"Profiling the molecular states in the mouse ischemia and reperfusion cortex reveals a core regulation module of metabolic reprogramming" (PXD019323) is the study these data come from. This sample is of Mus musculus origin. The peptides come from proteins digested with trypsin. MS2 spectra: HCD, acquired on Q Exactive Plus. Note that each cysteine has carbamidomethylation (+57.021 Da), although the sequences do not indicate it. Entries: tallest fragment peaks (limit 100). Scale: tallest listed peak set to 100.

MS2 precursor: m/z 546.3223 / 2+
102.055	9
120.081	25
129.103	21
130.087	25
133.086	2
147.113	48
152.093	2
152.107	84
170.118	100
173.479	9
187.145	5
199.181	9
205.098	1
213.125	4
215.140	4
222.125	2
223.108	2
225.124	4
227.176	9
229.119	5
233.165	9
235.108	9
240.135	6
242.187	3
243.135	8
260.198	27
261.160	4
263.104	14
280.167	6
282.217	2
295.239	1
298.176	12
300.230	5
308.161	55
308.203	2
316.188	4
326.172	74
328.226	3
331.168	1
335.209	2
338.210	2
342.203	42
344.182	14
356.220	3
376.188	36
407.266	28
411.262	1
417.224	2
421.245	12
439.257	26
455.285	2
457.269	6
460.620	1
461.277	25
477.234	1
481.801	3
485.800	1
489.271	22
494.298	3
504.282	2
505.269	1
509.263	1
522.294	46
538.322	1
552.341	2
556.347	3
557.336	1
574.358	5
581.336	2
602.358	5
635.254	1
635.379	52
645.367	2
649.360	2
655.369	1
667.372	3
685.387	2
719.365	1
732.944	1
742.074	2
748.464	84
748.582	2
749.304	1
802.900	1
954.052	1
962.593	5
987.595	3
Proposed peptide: EK[+86.0368]LLDFIK (prob. 90%)
Precursor mass error: +2.4 ppm
Cleavages seen: 7 of 7
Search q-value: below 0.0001
Protein: Protein disulfide-isomerase (P4hb, P09103)
Organism: Mus musculus
Neutral mass: 1090.630 Da
Explained peaks: 102.06 is a_1, 120.08 is Imm-F, 129.10 is y_1-H2O, 130.09 is y_1-NH3, 147.11 is y_1, 199.18 is internal LL-CO, 227.18 is internal LL, 229.12 is internal LD, 233.17 is internal FI-CO, 235.11 is internal DF-CO, 242.19 is y_2-H2O, 260.20 is y_2, 261.16 is internal FI, 263.10 is internal DF, 300.23 is internal K[+86.0368]L-CO, 316.19 is a_2, 326.17 is b_2-H2O, 328.23 is internal K[+86.0368]L, 342.20 is internal LLD, 344.18 is b_2, 376.19 is internal LDF, 407.27 is y_3, 439.26 is b_3-H2O, 457.27 is b_3, 481.80 is y_7++, 489.27 is internal LLDF, 504.28 is y_4-H2O, 505.27 is y_4-NH3, 522.29 is y_4, 552.34 is b_4-H2O, 635.38 is y_5, 667.37 is b_5-H2O, 748.46 is y_6, 962.59 is y_7